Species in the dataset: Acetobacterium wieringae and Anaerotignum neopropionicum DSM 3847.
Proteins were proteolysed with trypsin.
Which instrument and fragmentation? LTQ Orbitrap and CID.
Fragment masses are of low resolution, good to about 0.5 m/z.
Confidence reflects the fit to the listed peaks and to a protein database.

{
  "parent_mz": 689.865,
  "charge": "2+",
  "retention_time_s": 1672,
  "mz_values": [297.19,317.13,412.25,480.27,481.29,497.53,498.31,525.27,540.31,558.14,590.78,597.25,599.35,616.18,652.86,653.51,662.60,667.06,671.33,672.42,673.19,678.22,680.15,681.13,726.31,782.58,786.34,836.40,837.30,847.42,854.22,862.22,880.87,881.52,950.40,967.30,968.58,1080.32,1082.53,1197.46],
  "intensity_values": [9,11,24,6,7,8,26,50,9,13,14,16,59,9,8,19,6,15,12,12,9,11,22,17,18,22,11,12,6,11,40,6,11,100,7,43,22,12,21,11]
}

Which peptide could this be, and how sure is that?
KVAIIQEVSNDY, 99%

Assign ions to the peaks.
* 881.52 = b8
* 599.35 = b11++
* 525.27 = b5
* 967.30 = y8
* 854.22 = y7
* 498.31 = y4
* 412.25 = b4
* 782.58 = b7
* 968.58 = b9
* 1082.53 = b10
* 653.51 = b6
* 726.31 = y6
* 597.25 = y5
* 1080.32 = y9
* 836.40 = y7-H2O
* 1197.46 = b11
* 297.19 = y2
* 497.53 = a5
* 481.29 = y4-NH3
* 480.27 = y4-H2O

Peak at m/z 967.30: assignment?
m/z 967.30 represents y8, namely the last 8 residues (IQEVSNDY), charge 1+.